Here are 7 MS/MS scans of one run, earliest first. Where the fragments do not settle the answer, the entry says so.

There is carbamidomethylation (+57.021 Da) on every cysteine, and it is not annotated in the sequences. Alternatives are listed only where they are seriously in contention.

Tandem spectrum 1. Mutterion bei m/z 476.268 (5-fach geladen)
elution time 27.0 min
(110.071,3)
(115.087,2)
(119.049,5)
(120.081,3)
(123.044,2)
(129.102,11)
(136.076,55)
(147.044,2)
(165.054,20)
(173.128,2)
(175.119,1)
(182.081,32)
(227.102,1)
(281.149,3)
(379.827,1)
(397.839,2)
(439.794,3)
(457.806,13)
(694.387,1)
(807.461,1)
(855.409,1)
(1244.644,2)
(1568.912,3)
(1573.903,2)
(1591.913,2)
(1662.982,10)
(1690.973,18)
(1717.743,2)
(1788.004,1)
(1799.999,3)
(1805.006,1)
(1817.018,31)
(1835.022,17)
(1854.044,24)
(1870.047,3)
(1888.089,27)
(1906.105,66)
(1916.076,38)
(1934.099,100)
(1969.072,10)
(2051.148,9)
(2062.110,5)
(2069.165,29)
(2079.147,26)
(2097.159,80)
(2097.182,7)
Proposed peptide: KDGKKRKRSRKESYSVYVY
Chance of being right: 60%
Assigned peaks: 136.076 imm. Y | 182.081 y1 | 227.102 b2-NH3 | 281.149 y2 | 1817.018 b15-H2O | 1835.022 b15 | 1906.105 a16 | 1916.076 b16-H2O | 1934.099 b16 | 2069.165 a17 | 2079.147 b17-H2O | 2097.159 b17

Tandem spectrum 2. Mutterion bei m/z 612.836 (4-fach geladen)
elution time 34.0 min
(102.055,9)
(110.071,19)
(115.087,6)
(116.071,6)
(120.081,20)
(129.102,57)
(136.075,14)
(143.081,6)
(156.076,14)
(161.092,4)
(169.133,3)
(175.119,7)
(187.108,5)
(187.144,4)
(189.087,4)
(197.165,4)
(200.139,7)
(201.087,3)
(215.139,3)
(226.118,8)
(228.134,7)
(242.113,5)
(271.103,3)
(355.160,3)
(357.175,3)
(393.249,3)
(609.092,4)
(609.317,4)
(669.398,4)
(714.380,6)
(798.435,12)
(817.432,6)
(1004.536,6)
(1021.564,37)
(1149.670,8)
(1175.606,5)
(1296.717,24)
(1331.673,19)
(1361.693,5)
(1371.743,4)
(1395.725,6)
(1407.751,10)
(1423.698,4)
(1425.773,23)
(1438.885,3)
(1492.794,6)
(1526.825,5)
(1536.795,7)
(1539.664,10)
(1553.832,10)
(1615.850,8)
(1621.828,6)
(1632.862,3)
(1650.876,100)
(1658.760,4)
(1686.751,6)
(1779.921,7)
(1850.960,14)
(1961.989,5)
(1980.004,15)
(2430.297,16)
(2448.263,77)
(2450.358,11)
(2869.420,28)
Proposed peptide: KINLEAEPQEFKPIGTAHNRR
Chance of being right: 99%
Assigned peaks: 102.055 imm. E | 110.071 imm. H | 120.081 imm. F | 175.119 y1 | 200.139 internal-IN-CO | 201.087 internal-EA | 226.118 internal-PQ | 228.134 internal-IN | 355.160 internal-EPQ | 357.175 internal-NLE | 669.398 b6 | 714.380 b12++ | 798.435 b7 | 817.432 y14-NH3++ | 1004.536 y9-NH3 | 1021.564 y9 | 1149.670 y10 | 1296.717 y11 | 1407.751 y12-H2O | 1425.773 y12 | 1536.795 y13-NH3 | 1553.832 y13 | 1632.862 y14-H2O | 1650.876 y14 | 1779.921 y15 | 1850.960 y16 | 1961.989 y17-H2O | 1980.004 y17

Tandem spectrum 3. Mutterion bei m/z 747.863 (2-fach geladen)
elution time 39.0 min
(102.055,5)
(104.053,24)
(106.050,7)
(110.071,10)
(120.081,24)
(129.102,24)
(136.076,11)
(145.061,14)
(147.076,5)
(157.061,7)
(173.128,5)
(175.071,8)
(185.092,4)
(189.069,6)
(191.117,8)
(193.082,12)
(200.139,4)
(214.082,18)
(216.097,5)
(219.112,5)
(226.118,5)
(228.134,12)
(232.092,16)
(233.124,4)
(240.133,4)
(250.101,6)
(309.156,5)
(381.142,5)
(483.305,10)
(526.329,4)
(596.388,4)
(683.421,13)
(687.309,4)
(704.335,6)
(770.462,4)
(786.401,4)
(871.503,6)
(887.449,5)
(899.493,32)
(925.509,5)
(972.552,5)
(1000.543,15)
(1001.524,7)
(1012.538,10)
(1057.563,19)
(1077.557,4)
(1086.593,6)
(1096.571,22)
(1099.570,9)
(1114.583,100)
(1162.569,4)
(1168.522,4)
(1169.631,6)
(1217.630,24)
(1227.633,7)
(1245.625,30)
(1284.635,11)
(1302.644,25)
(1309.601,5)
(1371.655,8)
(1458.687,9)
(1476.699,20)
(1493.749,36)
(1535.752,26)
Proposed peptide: INVRLSSETGGMGSS
Chance of being right: 99%
Assigned peaks: 102.055 imm. E | 104.053 imm. M | 106.050 y1 | 145.061 internal-GS | 175.071 y2-H2O | 189.069 internal-GM | 193.082 y2 | 200.139 a2 | 216.097 internal-TGG | 228.134 b2 | 232.092 y3-H2O | 250.101 y3 | 381.142 y4 | 483.305 b4 | 596.388 b5 | 683.421 b6 | 871.503 a8 | 899.493 b8 | 972.552 a9 | 1000.543 b9 | 1057.563 b10 | 1086.593 a11 | 1096.571 b11-H2O | 1114.583 b11 | 1168.522 y12 | 1217.630 a12 | 1245.625 b12 | 1284.635 b13-H2O | 1302.644 b13 | 1371.655 b14-H2O

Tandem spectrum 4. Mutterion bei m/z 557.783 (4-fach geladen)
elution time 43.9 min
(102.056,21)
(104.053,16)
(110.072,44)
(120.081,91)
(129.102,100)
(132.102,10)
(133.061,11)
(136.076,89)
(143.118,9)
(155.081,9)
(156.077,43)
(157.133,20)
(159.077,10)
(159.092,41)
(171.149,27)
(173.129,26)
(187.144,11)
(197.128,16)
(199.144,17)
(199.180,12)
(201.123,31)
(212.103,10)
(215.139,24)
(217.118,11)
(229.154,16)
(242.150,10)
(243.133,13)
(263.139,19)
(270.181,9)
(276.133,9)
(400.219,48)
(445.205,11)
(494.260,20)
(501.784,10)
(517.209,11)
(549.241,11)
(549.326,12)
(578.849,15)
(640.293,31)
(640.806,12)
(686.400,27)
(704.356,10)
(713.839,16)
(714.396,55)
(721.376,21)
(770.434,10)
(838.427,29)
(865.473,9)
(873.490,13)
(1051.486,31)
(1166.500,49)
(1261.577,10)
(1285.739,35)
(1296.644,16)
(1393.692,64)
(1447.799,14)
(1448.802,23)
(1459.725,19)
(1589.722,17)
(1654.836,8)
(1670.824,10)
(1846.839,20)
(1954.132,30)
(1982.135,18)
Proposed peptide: VVALGAEYFLDSQNGDKKHH
Chance of being right: 90%
Assigned peaks: 102.056 imm. E | 110.072 imm. H | 120.081 imm. F | 136.076 imm. Y | 156.077 y1 | 171.149 a2 | 199.144 b2 | 242.150 internal-ALG | 270.181 b3 | 549.326 y4 | 721.376 y6 | 1393.692 b13

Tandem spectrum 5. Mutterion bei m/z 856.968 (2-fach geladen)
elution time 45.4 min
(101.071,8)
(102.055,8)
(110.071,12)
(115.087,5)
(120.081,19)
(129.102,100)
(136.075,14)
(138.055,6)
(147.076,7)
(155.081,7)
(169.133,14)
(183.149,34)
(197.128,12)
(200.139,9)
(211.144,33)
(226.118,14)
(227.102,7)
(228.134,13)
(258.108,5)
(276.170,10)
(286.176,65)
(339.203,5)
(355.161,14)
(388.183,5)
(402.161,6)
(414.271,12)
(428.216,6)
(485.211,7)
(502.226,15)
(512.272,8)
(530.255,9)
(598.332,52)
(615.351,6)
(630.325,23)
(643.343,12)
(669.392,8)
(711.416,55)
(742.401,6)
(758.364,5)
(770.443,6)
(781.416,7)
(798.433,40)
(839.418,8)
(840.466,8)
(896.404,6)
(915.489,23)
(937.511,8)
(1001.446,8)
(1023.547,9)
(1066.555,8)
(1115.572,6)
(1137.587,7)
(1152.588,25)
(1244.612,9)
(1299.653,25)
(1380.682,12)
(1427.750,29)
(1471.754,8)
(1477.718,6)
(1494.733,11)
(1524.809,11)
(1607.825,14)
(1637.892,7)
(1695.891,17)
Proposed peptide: KINLEAEPQEFKPIG
Chance of being right: 99%
Assigned peaks: 101.071 imm. Q | 102.055 imm. E | 120.081 imm. F | 286.176 y3 | 339.203 b3-NH3 | 355.161 internal-EPQ | 414.271 y4 | 428.216 internal-NLEA | 502.226 internal-PQEF | 512.272 b9++ | 630.325 internal-PQEFK | 669.392 b6 | 770.443 a7 | 798.433 b7 | 915.489 y8 | 1023.547 b9 | 1115.572 y10 | 1152.588 b10 | 1244.612 y11 | 1299.653 b11 | 1427.750 b12 | 1524.809 b13 | 1637.892 b14

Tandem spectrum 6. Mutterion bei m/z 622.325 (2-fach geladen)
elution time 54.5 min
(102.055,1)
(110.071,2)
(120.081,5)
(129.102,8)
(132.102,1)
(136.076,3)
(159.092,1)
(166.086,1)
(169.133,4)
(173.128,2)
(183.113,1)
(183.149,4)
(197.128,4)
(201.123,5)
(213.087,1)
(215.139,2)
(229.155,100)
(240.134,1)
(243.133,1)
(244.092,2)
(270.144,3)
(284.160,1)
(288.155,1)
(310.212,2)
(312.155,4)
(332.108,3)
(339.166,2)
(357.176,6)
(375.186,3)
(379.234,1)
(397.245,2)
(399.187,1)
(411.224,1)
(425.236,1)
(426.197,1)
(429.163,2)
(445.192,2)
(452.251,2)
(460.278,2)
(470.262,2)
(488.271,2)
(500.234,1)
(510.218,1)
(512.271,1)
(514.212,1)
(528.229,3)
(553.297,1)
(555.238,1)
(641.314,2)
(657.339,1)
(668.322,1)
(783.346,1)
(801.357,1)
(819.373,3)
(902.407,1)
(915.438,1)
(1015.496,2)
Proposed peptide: ISSSISEDPVPI
Chance of being right: 99%
Assigned peaks: 102.055 imm. E | 132.102 y1 | 169.133 internal-PV-CO | 173.128 a2 | 183.113 b2-H2O | 197.128 internal-PV | 201.123 b2 | 213.087 internal-DP | 229.155 y2 | 270.144 b3-H2O | 288.155 b3 | 310.212 y3-H2O | 312.155 internal-DPV | 332.108 internal-SED | 357.176 b4-H2O | 375.186 b4 | 429.163 internal-SEDP | 445.192 internal-ISED | 460.278 a5 | 470.262 b5-H2O | 488.271 b5 | 801.357 b8-H2O | 819.373 b8 | 1015.496 b10

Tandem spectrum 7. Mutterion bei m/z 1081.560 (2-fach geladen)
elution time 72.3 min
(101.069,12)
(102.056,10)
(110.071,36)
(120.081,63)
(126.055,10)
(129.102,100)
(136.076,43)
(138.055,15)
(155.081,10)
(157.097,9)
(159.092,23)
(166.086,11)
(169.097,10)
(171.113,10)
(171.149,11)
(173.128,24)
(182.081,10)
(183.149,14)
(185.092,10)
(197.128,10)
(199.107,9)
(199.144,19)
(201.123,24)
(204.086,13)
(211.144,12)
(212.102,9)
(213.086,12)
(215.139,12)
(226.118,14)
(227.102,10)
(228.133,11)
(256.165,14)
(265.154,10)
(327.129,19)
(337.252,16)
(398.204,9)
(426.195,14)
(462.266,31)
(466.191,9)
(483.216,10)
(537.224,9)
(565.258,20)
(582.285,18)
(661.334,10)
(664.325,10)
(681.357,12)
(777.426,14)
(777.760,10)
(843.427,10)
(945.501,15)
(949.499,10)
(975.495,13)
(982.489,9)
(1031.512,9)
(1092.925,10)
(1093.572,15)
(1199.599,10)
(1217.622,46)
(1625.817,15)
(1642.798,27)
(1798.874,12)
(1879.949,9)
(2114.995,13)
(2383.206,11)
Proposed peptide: SSGLKGMSLNLEPDNVGVVVF
Chance of being right: 90%
Assigned peaks: 102.056 imm. E | 120.081 imm. F | 166.086 y1 | 256.165 internal-VGV | 265.154 y2 | 327.129 internal-PDN | 426.195 internal-PDNV | 483.216 internal-PDNVG | 582.285 internal-PDNVGV | 661.334 b7 | 843.427 b9-H2O | 945.501 y9 | 949.499 b19++ | 975.495 b10 | 1199.599 b12-H2O | 1217.622 b12 | 1642.798 b16 | 1798.874 b18 | 1879.949 b19-H2O

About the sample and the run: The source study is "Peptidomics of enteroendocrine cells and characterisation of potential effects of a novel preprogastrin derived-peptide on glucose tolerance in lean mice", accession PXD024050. The sample was sourced from Mus musculus. Peptides analyzed as is, no protease digest. Run on Q Exactive.